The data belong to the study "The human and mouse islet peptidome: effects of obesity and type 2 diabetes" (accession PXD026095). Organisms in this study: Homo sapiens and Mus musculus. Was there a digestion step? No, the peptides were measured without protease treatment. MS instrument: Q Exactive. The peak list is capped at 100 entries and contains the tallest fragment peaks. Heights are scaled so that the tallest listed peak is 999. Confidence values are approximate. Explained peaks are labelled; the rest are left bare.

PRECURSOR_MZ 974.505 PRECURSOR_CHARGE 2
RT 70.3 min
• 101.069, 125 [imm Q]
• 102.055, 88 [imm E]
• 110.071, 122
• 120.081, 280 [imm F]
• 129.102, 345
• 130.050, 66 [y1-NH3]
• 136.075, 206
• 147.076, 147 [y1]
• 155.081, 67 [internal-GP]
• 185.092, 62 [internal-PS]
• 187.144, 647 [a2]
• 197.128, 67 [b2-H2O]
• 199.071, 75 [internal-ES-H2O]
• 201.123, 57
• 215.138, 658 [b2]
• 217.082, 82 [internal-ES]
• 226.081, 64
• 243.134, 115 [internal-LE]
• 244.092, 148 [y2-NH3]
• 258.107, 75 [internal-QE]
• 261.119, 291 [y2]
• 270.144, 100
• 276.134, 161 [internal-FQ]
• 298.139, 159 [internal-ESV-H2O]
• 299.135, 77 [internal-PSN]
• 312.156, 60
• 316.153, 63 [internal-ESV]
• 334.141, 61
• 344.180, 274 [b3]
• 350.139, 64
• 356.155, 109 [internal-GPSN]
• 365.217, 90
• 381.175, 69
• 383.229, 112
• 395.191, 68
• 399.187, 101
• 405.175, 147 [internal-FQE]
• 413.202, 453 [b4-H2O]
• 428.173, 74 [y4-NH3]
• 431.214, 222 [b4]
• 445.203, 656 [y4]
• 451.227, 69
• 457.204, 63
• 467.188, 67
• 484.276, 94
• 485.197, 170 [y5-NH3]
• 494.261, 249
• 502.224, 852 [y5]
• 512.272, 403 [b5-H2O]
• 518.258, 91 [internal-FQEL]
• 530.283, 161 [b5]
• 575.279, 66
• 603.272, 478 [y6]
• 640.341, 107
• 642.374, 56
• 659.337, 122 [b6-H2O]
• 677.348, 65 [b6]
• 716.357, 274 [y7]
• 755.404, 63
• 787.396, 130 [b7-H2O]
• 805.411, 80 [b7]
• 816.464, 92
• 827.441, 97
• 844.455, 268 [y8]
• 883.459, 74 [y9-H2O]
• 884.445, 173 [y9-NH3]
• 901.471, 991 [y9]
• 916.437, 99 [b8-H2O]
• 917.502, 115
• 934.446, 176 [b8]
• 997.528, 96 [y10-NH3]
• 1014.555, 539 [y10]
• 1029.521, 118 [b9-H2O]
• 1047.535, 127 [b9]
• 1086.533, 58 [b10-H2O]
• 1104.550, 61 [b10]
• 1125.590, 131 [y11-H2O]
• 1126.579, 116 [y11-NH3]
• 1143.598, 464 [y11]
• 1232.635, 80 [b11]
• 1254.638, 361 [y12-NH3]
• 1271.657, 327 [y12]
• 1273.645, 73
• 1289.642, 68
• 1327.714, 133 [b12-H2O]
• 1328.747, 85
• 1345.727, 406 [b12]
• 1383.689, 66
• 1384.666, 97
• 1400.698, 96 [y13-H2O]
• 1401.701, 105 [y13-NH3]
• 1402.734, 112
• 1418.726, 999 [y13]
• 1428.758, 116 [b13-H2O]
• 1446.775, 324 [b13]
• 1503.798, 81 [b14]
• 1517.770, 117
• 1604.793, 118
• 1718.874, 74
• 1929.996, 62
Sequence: TLESVFQELGKLTGPSNQ (firm)
Modified residues: none | Calculated mass: 1946.9949 Da | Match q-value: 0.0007 | Source protein: Secretogranin-2 (Scg2, Q03517) | Protein positions: 199-216 | Organism: Mus musculus | Order not fixed by the main ion series: T1-L2, P15-S16